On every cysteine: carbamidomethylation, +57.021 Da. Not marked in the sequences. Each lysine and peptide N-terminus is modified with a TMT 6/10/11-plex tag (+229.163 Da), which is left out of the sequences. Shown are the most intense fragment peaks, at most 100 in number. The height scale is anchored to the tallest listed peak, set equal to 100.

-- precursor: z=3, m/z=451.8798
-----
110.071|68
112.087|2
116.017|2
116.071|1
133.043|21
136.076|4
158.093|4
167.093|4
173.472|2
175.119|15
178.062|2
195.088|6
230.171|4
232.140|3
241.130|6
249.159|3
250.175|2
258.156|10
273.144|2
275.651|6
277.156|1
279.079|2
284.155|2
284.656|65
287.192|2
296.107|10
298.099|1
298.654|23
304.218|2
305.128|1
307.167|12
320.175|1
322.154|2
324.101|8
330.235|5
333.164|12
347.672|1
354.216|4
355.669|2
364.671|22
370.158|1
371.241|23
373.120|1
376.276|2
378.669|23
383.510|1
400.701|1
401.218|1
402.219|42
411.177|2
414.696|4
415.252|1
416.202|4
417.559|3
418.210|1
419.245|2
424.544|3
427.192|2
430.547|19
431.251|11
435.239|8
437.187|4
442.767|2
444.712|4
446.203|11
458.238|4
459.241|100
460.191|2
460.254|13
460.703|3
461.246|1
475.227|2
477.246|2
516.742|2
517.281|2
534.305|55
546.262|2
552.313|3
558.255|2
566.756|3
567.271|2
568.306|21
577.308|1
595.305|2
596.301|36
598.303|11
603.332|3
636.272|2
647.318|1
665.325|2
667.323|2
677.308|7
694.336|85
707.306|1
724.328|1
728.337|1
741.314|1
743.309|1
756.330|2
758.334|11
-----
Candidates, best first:
1. GDGHCYLM(ox)R (99%)
Calculated mass: 1352.6168 Da; Matched intensity: 71%; Protein's organism: Chlamydomonas reinhardtii; Measured neutral mass: 1352.618 Da; Residues whose order the peaks leave open: none
Annotation:
110.071,imm(H)
112.087,imm(R-NH3)
133.043,imm(C(cam))
136.076,imm(Y)
158.093,y1-NH3+
167.093,int GH-CO
175.119,y1+
195.088,int GH
230.171,whole tag
249.159,int YL-CO
258.156,y2-CH4SO+
277.156,int YL
287.192,b1+
296.107,int CY-CO
298.099,int HC
298.654,b4++
305.128,y2-NH3+
322.154,y2+
324.101,int CY
371.241,y3-CH4SO+
378.669,b5++
402.219,b2+
418.210,y3-NH3+
430.547,parent-CH4SO+++
435.239,y3+
437.187,int CYL
446.203,parent-NH3+++
459.241,b3+
516.742,b7++
534.305,y4-CH4SO+
568.306,a4+
596.301,b4+
598.303,y4+
694.336,y5-CH4SO+
728.337,a5+
741.314,y5-NH3+
756.330,b5+
758.334,y5+

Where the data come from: The specimen is from Chlamydomonas reinhardtii. The study examines extracellular vesicles released by the green microalga Chlamydomonas reinhardtii at different growth stages and under nitrogen depletion. EV proteomes were compared across logarithmic growth, nitrogen depletion and plateau (stationary) stage cultures, each in triplicate. Recorded for this sample: material: extracellular vesicles from culture medium. Digest: trypsin. The measurements used Orbitrap Fusion as the mass spectrometer and HCD for fragmentation.